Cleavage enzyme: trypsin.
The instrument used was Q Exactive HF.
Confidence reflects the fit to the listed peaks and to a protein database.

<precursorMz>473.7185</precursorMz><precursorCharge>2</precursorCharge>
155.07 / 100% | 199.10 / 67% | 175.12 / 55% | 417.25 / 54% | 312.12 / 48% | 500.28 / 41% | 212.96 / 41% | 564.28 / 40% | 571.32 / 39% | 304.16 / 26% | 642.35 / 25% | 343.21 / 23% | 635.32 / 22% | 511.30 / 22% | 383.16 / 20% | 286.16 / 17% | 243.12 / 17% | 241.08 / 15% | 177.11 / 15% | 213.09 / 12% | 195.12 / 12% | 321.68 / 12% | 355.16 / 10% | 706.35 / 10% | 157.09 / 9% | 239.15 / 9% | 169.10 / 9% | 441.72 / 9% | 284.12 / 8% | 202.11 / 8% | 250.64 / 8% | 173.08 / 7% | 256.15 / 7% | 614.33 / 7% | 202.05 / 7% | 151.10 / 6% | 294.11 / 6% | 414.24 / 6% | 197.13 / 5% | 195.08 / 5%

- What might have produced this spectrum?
  1) (-17.03)-QEAAM(+15.99)IER 0.99

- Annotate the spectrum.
  175.12 (y1) | 417.25 (y3) | 312.12 (b3) | 500.28 (y4-CH4SO) | 564.28 (y4) | 571.32 (y5-CH4SO) | 304.16 (y2) | 642.35 (y6-CH4SO) | 635.32 (y5) | 383.16 (b4) | 241.08 (b2) | 213.09 (a2) | 355.16 (a4) | 706.35 (y6) | 441.72 (parent-CH4SO²⁺) | 284.12 (a3) | 294.11 (b3-H2O)

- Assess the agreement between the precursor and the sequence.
  m/z calculated: 473.7186. Resulting error: -0.1 ppm.

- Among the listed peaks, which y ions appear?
  y1, y2, y3, y4, y5 and y6.

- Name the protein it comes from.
  Uncharacterized protein (CHLRE_10g428050v5, A0A2K3D9M9), residues 271 to 278.

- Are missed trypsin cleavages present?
  Missed cleavages: none.